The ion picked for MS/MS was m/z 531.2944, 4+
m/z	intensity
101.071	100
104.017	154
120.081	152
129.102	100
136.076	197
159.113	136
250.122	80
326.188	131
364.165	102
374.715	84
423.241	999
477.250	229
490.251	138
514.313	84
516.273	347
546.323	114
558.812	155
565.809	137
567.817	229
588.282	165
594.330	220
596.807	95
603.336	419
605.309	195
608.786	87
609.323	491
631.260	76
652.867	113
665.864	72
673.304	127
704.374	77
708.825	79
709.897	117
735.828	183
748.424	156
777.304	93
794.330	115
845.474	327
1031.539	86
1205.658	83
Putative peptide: LLHDLDRGLTAVNVQLNCK, probability 0.90
Elemental formula: C91H156N28O28S
Calculated mass: 2121.1365 Da
Mass error: +5.7 ppm
Explained intensity: 53%
Cleavages seen: 8 of 18
Organism: Akkermansia muciniphila
Neutral mass: 2121.148 Da
Stretches of unproven order: L1-T10, C18-K19
Peaks accounted for:
101.071	100	immonium Q
104.017	154	?
120.081	152	?
129.102	100	y1-H2O
136.076	197	?
159.113	136	?
250.122	80	y2
326.188	131	?
364.165	102	y3
374.715	84	?
423.241	999	b7-H2O++
477.250	229	y4
490.251	138	?
514.313	84	?
516.273	347	?
546.323	114	?
558.812	155	b10-H2O++
565.809	137	?
567.817	229	b10++
588.282	165	y5-NH3
594.330	220	b11-H2O++
596.807	95	?
603.336	419	b11++
605.309	195	y5
608.786	87	?
609.323	491	?
631.260	76	?
652.867	113	b12++
665.864	72	?
673.304	127	?
704.374	77	y6
708.825	79	?
709.897	117	b13++
735.828	183	?
748.424	156	?
777.304	93	?
794.330	115	?
845.474	327	b7-H2O
1031.539	86	?
1205.658	83	b11
Another precursor seems to contribute: AGAWMNYLSVGEPPHGGKPR, 4+, precursor 531.77. Ions: y5 514.313, y7 748.424, b7 794.330, y10 1031.539

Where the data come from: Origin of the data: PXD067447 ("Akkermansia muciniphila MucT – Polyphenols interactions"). The sample was prepared from Akkermansia muciniphila ATCC BAA-835. Conditions of this sample: strain: MucT (ATCC BAA-835); material: cells; medium: basal medium; treatment: vehicle control; time: 21 h. Peptides were produced with trypsin as the protease. Tandem mass spectra were obtained on Orbitrap Exploris 480 by means of HCD fragmentation.